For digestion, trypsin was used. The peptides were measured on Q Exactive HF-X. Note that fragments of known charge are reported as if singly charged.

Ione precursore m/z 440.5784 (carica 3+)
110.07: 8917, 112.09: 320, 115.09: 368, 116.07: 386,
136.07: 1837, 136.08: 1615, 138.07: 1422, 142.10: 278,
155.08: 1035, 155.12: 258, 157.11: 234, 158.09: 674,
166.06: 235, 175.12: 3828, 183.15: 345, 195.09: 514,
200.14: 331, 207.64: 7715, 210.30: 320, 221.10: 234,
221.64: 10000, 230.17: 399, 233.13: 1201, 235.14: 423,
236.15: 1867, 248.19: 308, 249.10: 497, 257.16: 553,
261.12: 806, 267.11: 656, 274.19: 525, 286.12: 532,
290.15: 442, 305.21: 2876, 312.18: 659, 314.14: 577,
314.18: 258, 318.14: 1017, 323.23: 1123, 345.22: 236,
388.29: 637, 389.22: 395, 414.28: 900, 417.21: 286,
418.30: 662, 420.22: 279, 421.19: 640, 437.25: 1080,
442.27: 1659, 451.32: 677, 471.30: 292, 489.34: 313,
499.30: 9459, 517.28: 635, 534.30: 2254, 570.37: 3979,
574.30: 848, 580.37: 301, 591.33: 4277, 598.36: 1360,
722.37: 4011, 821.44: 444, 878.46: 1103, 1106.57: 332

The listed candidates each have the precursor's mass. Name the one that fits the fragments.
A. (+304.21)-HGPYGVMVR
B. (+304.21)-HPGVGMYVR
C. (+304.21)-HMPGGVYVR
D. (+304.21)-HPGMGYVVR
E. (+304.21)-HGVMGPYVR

(E)
Matched fragment ions of the b and y series: 7 for A, 6 for B, 6 for C, 5 for D and 12 for E.

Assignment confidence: 0.99
Fragment matches:
mz,ion
110.07,H immonium
112.09,R-NH3 immonium
136.08,Y immonium
155.08,int(GP)
157.11,y1-H2O
158.09,y1-NH3
175.12,y1
221.64,b1(2+)
233.13,int(PY-CO)
257.16,y2-NH3
261.12,int(PY)
274.19,y2
286.12,int(MGP)
305.21,whole tag
318.14,int(GPY)
414.28,a1
417.21,int(GPYV)
420.22,y3-NH3
437.25,y3
442.27,b1
471.30,a2
499.30,b2
517.28,y4-NH3
534.30,y4
570.37,a3
574.30,y5-NH3
591.33,y5
598.36,b3
722.37,y6
821.44,y7
878.46,y8